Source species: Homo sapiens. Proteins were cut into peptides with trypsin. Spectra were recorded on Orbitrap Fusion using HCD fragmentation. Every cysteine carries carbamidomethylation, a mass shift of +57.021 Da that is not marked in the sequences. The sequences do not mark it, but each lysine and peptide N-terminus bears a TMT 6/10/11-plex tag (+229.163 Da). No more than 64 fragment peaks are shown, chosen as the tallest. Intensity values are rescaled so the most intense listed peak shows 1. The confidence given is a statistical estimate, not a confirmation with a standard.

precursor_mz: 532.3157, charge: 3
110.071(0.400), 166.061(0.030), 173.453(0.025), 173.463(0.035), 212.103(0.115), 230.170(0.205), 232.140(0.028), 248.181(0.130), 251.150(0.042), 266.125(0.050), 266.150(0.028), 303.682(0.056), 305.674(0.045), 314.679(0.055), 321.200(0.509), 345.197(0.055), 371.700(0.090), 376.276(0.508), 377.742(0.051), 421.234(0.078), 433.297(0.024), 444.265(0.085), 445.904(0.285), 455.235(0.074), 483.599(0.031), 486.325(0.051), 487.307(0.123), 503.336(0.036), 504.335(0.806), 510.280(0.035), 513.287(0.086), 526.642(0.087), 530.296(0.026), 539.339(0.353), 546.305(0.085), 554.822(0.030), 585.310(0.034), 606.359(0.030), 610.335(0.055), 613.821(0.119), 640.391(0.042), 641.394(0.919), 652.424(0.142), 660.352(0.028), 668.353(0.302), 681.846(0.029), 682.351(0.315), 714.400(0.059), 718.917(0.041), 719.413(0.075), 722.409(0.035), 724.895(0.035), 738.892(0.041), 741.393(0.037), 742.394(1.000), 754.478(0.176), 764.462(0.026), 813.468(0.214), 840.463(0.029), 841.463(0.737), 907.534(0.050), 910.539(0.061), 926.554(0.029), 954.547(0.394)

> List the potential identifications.
DVSPNVIHQK (confidence 99%)

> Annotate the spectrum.
immonium H (110.071) | internal-PN (212.103) | cleaved tag (230.170) | internal-IH (251.150) | internal-HQ (266.125) | y3++ (321.200) | b1 (345.197) | y1 (376.276) | y4++ (377.742) | b2 (444.265) | y2-H2O (486.325) | y2-NH3 (487.307) | y2 (504.335) | b3-H2O (513.287) | parent-NH3+++ (526.642) | b8++ (546.305) | b9++ (610.335) | y3 (641.394) | a5 (714.400) | b5 (742.394) | y4 (754.478) | a6 (813.468) | b6 (841.463) | a7 (926.554) | b7 (954.547)

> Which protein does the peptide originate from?
Tetraspanin-16 (TSPAN16, Q9UKR8), residues 192 to 201.

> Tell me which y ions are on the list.
y1, y2, y3 and y4.